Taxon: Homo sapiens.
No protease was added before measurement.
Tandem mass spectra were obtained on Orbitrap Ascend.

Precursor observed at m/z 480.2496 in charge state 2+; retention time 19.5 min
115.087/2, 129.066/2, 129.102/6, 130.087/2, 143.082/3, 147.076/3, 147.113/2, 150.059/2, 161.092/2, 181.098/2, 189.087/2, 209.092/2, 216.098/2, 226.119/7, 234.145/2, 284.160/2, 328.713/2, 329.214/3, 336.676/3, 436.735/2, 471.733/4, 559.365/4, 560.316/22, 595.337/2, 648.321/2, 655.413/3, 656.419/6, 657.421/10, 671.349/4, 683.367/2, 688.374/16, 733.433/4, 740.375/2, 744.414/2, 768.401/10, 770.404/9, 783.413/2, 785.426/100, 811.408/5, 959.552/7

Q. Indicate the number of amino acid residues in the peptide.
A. Length: 9 residues.

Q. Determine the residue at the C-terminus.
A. Leucine or isoleucine, L/I.

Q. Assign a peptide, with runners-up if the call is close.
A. SSPQGQRSL (0.99)

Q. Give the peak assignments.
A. y7+ (785.426), y5+ (560.316), y6+ (688.374), y7-NH3+ (768.401), internal PQ (226.119), p-NH3++ (471.733), y6-NH3+ (671.349), a2+ (147.076), y8++ (436.735)

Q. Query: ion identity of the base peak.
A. What appears at m/z 785.426 is y7+, namely the last 7 residues (PQGQRSL), charge 1+.

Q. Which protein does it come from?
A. Protein phosphatase Slingshot homolog 1 (SSH1, Q8WYL5), residues 56 to 64.